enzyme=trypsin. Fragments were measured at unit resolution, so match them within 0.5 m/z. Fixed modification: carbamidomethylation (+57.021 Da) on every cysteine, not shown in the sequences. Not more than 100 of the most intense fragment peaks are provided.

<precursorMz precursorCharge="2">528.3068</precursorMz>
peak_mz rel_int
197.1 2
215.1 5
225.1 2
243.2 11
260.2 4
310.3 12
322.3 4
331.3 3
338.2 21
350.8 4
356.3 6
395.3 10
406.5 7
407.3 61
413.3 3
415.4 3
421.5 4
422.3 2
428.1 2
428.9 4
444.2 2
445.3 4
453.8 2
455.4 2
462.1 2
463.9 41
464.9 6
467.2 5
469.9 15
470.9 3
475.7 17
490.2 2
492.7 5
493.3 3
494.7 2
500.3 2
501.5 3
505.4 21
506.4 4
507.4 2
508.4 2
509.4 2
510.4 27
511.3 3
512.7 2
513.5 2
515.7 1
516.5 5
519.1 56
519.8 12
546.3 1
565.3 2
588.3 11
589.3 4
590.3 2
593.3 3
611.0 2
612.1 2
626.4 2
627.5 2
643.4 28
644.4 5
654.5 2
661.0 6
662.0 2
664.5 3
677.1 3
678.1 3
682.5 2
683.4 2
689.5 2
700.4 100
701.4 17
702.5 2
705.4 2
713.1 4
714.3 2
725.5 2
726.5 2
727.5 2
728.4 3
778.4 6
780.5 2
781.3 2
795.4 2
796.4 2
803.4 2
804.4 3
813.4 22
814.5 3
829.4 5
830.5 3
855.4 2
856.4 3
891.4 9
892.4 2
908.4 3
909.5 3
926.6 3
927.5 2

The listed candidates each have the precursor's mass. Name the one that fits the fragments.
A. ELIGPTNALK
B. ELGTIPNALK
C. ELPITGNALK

Answer: A (ELIGPTNALK). b and y ions matched in the spectrum: 20 for A, 12 for B and 12 for C.

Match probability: 0.99
Annotated peaks:
215.1 a2
225.1 b2-H2O
243.2 b2
260.2 y2
331.3 y3
338.2 b3-H2O
356.3 b3
395.3 b4-H2O
407.3 y8++
413.3 b4
445.3 y4
463.9 y9++
510.4 b5
511.3 b5 isotope
519.1 prec-H2O++
593.3 b6-H2O
643.4 y6
644.4 y6 isotope
683.4 y7-NH3
700.4 y7
701.4 y7 isotope
778.4 b8-H2O
813.4 y8
814.5 y8 isotope
891.4 b9-H2O
892.4 b9-H2O isotope
926.6 y9
927.5 y9 isotope